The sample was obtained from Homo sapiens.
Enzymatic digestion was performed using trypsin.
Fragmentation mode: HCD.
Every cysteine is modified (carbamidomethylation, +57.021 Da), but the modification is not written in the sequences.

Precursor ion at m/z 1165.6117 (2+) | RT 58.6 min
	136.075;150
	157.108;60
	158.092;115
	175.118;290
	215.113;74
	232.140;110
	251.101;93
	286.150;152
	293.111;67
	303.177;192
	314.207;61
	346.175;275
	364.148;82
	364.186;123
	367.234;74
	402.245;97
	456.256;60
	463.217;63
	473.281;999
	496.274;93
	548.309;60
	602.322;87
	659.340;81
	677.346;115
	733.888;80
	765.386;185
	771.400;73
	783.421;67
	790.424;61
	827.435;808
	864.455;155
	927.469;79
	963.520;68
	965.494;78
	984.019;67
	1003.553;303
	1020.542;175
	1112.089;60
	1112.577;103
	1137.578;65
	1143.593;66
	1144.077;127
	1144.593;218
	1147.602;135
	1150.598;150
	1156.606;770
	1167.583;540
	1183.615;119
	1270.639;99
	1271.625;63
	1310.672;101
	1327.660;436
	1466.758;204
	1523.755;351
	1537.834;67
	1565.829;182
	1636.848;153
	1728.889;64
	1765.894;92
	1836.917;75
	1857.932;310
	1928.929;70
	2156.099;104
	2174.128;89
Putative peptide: YSLLAEIGRGSYGVVYEAVAGR
Confidence: 0.99
Elemental formula: C105H164N28O32
Calculated mass: 2329.2066 Da
Share of listed intensity explained: 82%
Bond coverage: 19 of 21
Order not fixed by the main ion series: Y1-S2, G8-R9
Fragment ions: 473.281 y5; 827.435 y16++; 1156.606 precursor-H2O++; 1327.660 y13; 1523.755 y15-NH3; 1857.932 b17; 1003.553 b9; 175.118 y1; 346.175 b3-H2O; 1466.758 b14; 303.177 y3; 765.386 y7; 1565.829 b15; 1020.542 y10; 864.455 y8; 1636.848 y16-NH3; 286.150 y3-NH3; 136.075 Y immonium; 1147.602 b11; 364.186 b3; 1183.615 y11; 158.092 y1-NH3; 677.346 b6; 232.140 y2; 2156.099 b21; 1310.672 b12; 1270.639 y12; 402.245 y4; 251.101 b2; 1765.894 y17-NH3; 602.322 y6; 364.148 int. YEA; 659.340 b6-H2O; 733.888 b14++; 927.469 y18++; 1836.917 y18-NH3; 215.113 y2-NH3; 963.520 y9; 783.421 b15++; 984.019 y19++; 293.111 int. YE; 1537.834 a15; 1728.889 b16; 463.217 int. VYEA; 790.424 b7; 314.207 int. SLL; 456.256 y5-NH3; 548.309 b5; 157.108 y1-H2O